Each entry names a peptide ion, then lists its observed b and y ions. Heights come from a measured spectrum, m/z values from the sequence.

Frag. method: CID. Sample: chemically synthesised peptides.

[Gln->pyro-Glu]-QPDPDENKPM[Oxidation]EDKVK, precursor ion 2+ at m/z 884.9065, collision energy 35
324.119 1 b3
374.276 6 y3
421.172 7 b4
431.721 2 y7++
489.303 5 y4
502.720 1 b9++
536.199 86 b5
552.790 3 y9++
576.237 29 b10++
617.311 10 y10++
618.346 6 y5
665.241 7 b6
698.272 2 b12++
723.351 100 y12++
762.320 3 b13++
765.381 3 y6
779.284 7 b7
780.864 5 y13++
811.854 17 b14++
862.434 20 y7
990.529 3 y8
1104.572 5 y9
1151.467 1 b10
1233.614 3 y10
1280.510 3 b11
1395.537 6 b12
1523.632 2 b13

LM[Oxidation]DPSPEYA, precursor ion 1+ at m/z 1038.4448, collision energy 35
376.154 3 b3
479.214 19 y4
560.238 16 b5
566.246 5 y5
657.291 2 b6
663.298 53 y6
778.325 36 y7
786.334 34 b7
925.361 2 y8
949.397 100 b8

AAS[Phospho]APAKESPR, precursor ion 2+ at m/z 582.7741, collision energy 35
175.119 2 y1
272.172 10 y2
308.674 3 y5++
310.080 5 b3
359.204 27 y3
381.117 3 b4
392.719 14 y7++
428.238 100 y8++
478.170 1 b5
488.246 12 y4
495.718 2 b10++
511.737 32 y9++
547.255 6 y10++
549.207 7 b6
616.341 5 y5
687.378 5 y6
784.431 66 y7
806.344 11 b8
855.468 15 y8
893.376 4 b9

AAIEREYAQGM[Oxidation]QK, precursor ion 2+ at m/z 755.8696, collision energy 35
256.166 2 b3
275.171 8 y2
339.666 2 y6++
385.208 3 b4
422.207 6 y3
452.730 3 b8++
479.228 31 y4
516.759 2 b9++
541.309 17 b5
545.270 9 b10++
563.769 25 y9++
607.287 16 y5
618.788 5 b11++
628.290 10 y10++
670.352 25 b6
678.324 28 y6
682.817 5 b12++
684.832 17 y11++
720.351 5 y12++
833.415 52 b7
841.387 15 y7
904.452 70 b8
970.430 12 y8
1032.511 100 b9
1089.532 24 b10
1126.531 4 y9
1236.568 26 b11
1255.574 4 y10
1364.626 16 b12

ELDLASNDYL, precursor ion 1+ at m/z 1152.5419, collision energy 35
471.245 2 b4
524.235 21 y4
542.282 12 b5
611.267 20 y5
629.314 9 b6
682.304 15 y6
743.357 7 b7
795.388 11 y7
858.384 34 b8
910.415 10 y8
1021.447 100 b9

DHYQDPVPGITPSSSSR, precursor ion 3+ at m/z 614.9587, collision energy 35
310.654 3 y6++
361.177 1 y7++
378.651 2 b6++
428.185 5 b7++
494.757 100 y10++
505.222 1 b9++
561.764 6 b10++
592.817 1 y12++
620.300 1 y6
659.242 2 b5
721.348 5 y7
756.295 3 b6
855.363 48 b7
988.506 7 y10

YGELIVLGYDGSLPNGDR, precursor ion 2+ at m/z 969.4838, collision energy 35
350.135 2 b3
461.210 1 y4
463.219 10 b4
465.717 4 y9++
547.249 2 y10++
558.263 61 y5
575.760 2 y11++
576.303 5 b5
632.302 10 y12++
671.347 16 y6
675.371 21 b6
738.378 6 y14++
758.379 8 y7
788.455 27 b7
794.920 3 y15++
815.401 25 y8
845.477 15 b8
887.952 5 y17++
930.428 53 y9
1008.540 10 b9
1093.491 30 y10
1123.567 17 b10
1150.512 100 y11
1180.589 7 b11
1263.596 44 y12
1267.620 16 b12
1362.665 72 y13
1380.705 27 b13
1475.749 10 y14
1477.757 2 b14
1591.800 5 b15
1717.875 2 y16
1763.849 3 b17

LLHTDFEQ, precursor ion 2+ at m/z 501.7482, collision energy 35
147.076 12 y1
227.175 2 b2
276.119 7 y2
364.234 6 b3
388.664 2 y6++
423.187 7 y3
428.714 14 b7++
445.206 18 y7++
465.282 7 b4
538.214 1 y4
580.309 7 b5
639.262 5 y5
727.377 19 b6
776.321 2 y6
856.420 100 b7

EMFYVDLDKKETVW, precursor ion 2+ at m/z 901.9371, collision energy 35
261.090 1 b2
304.166 6 y2
405.213 2 y3
408.159 13 b3
534.256 3 y4
567.295 5 y9++
571.222 17 b4
616.830 4 y10++
635.313 2 b10++
662.351 14 y5
670.291 29 b5
698.361 20 y11++
699.834 16 b11++
750.358 11 b12++
771.896 28 y12++
785.317 36 b6
790.446 73 y6
799.892 100 b13++
837.416 21 y13++
1013.428 16 b8
1018.557 32 y8
1133.584 45 y9
1141.523 5 b9
1232.652 27 y10
1269.618 11 b10
1395.715 11 y11
1398.661 14 b11
1499.709 8 b12
1542.784 2 y12
1598.777 2 b13

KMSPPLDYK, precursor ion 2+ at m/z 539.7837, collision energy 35
260.143 5 b2
310.176 74 y2
347.175 4 b3
366.700 2 y6++
410.216 2 y7++
425.203 14 y3
444.228 2 b4
466.731 2 b8++
475.736 3 y8++
635.340 3 y5
654.364 5 b6
732.393 21 y6
769.391 100 b7
819.425 45 y7
932.455 9 b8
950.465 47 y8

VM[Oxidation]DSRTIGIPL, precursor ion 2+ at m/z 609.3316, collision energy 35
229.155 43 y2
399.260 1 y4
438.716 1 b8++
486.280 4 y9++
495.258 9 b9++
512.344 1 y5
543.784 15 b10++
559.797 1 y10++
819.403 7 b7
876.424 3 b8
971.552 3 y9
989.508 100 b9